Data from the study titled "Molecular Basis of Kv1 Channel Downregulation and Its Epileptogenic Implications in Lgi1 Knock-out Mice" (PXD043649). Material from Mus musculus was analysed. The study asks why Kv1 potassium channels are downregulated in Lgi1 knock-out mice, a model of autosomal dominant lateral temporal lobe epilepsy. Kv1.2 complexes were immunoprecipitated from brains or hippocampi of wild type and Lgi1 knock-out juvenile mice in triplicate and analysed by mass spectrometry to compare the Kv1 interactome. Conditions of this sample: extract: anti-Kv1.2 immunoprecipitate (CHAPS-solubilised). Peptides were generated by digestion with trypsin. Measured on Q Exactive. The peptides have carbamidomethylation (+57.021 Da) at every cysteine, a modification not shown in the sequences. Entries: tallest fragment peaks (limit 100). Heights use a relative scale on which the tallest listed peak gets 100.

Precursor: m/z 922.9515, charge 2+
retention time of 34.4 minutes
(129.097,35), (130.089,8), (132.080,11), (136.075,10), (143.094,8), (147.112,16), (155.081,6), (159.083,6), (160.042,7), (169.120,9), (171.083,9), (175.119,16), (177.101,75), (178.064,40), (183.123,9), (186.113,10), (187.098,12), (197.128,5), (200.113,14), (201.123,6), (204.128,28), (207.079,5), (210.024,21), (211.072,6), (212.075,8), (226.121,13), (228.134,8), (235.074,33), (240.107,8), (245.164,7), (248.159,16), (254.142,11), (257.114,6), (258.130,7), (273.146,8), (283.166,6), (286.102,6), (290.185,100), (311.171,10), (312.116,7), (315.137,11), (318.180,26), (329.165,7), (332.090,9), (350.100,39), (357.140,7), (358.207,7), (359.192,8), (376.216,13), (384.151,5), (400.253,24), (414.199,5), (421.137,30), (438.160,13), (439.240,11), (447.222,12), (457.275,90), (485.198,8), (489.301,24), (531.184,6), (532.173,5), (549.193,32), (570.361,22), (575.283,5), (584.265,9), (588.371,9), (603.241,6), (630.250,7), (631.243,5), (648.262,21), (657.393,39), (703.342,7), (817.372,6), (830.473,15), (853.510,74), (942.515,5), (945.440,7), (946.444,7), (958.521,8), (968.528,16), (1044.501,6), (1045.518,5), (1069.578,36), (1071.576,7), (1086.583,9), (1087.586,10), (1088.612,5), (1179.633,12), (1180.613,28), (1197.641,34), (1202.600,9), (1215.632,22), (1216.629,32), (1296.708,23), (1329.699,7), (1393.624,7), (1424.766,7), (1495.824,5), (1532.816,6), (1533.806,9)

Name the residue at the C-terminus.
K = lysine.

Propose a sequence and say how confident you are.
M[Oxidation]SDAQVQTDPVSIGPVGK (confidence 0.99)

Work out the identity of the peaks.
y1 +K at 147.11; y4 +PVG at 400.25; y5 +G at 457.28; y6 +I at 570.36; y7 +S at 657.39; y9 +PV at 853.51; y10 +D at 968.53; y11 +T at 1069.58; y12 +Q at 1197.64; y13 +V at 1296.71; y14 +Q at 1424.77; b2 +M[Oxidation]S at 235.07; b3 +D at 350.10; b4 +A at 421.14; b5 +Q at 549.19; b6 +V at 648.26; y12-H2O at 1179.63; y12-NH3 at 1180.61; b3-CH4SO at 286.10; b3-H2O at 332.09; b4-CH4SO at 357.14; b5-CH4SO at 485.20; b5-H2O at 531.18; b5-NH3 at 532.17; b6-CH4SO at 584.27; b6-H2O at 630.25; b6-NH3 at 631.24; a2 at 207.08; GPVG internal at 311.17; DAQV internal at 414.20

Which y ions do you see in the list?
y1, y4, y5, y6, y7, y9, y10, y11, y12, y13 and y14.

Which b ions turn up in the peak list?
b2, b3, b4, b5 and b6.

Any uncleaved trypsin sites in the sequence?
Zero missed sites.

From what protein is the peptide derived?
Breast carcinoma-amplified sequence 1 homolog (Bcas1, Q80YN3), residues 614 to 631.